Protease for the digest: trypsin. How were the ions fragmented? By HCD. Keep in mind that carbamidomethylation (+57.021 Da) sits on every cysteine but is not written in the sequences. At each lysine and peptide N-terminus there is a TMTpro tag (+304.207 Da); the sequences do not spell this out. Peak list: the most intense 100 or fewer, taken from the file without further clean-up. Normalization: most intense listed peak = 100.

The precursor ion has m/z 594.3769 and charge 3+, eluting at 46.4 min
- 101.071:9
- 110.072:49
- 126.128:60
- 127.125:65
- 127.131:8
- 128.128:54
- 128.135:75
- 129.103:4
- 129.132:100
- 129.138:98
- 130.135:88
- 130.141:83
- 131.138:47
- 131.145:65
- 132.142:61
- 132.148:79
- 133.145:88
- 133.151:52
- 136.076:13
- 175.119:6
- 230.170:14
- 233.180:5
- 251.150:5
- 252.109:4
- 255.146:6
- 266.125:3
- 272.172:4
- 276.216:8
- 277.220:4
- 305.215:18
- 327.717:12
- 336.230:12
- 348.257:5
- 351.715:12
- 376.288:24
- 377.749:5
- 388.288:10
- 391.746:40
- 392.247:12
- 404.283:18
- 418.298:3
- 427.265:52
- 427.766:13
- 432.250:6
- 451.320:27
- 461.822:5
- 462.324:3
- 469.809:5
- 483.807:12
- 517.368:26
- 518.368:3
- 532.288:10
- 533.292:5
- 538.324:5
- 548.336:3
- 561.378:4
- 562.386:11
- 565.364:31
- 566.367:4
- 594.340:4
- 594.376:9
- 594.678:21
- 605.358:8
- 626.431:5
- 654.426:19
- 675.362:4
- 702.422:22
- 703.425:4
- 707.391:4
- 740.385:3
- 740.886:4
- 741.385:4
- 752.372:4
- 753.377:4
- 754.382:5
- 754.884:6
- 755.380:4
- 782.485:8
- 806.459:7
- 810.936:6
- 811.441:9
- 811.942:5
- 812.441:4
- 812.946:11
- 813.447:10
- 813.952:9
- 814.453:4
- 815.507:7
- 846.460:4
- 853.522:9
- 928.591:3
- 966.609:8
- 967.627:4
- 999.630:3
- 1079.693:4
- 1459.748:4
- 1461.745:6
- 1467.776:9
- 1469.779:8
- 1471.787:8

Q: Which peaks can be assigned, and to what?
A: Imm-Q (101.071), Imm-H (110.072), reporter (126.128), reporter (127.125), reporter (127.131), reporter (128.128), reporter (128.135), reporter (129.132), reporter (129.138), reporter (130.135), reporter (130.141), reporter (131.138), reporter (131.145), reporter (132.142), reporter (132.148), reporter (133.145), reporter (133.151), int(LH) (251.150), int(HN) (252.109), int(HQ) (266.125), tag ion (305.215), b3^2 (327.717), y3^2 (351.715), a1 (376.288), b4^2 (391.746), b4^2+i (392.247), b1 (404.283), b5^2 (427.265), b5^2+i (427.766), y1 (451.320), b6^2 (483.807), b2 (517.368), b2+i (518.368), y2-17 (548.336), y2 (565.364), y2+i (566.367), prec^3 (594.376), a3 (626.431), b3 (654.426), y3 (702.422), y3+i (703.425), b4 (782.485), y4 (815.507), b5 (853.522), y5 (928.591), b6 (966.609), y6 (999.630), b7 (1079.693)

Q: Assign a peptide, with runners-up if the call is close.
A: VLHQALLHNK - 99%